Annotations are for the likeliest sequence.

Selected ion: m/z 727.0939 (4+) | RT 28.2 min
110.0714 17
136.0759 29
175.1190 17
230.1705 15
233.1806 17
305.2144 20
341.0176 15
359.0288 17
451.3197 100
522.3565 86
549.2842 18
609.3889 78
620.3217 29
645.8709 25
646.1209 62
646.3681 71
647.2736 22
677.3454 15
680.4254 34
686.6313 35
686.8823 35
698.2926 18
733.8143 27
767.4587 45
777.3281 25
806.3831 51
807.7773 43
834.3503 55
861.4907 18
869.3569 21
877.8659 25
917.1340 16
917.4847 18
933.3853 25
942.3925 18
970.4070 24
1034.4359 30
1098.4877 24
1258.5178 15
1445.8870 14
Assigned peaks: 451.3197 = y1 +K(tmtpro) | 522.3565 = y2 +A | 609.3889 = y3 +S | 680.4254 = y4 +A | 767.4587 = y5 +S | 549.2842 = b2 +(tmtpro)-ED | 620.3217 = b3 +A | 677.3454 = b4 +G | 806.3831 = b5 +E | 1098.4877 = b7 +YE | 1258.5178 = b8 +C(cam) | 698.2926 = b9(2+) +H | 733.8143 = b10(2+) +A | 777.3281 = b11(2+) +S | 834.3503 = b12(2+) +N | 877.8659 = b13(2+) +S | 970.4070 = b15(2+) +QG | 1034.4359 = b16(2+) +Q | 869.3569 = b13-NH3(2+) | 933.3853 = b14-NH3(2+) | 110.0714 = immonium H | 136.0759 = immonium Y | 305.2144 = cleaved tag
Assignment: (tmtpro)-EDAGEYEC(cam)HASNSQGQASASAK(tmtpro) [99%]
Mods: a TMTpro tag on the N-terminus, carbamidomethylation on C8 and a TMTpro tag on K22
Formula: C106[13C]14H187N31[15N]4O46S
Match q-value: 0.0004
Taxon: Homo sapiens
Precursor neutral mass: 2904.346 Da

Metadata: Taxonomy: Homo sapiens. Digestion of the proteins employed trypsin. Run on Orbitrap Ascend, fragmented with HCD.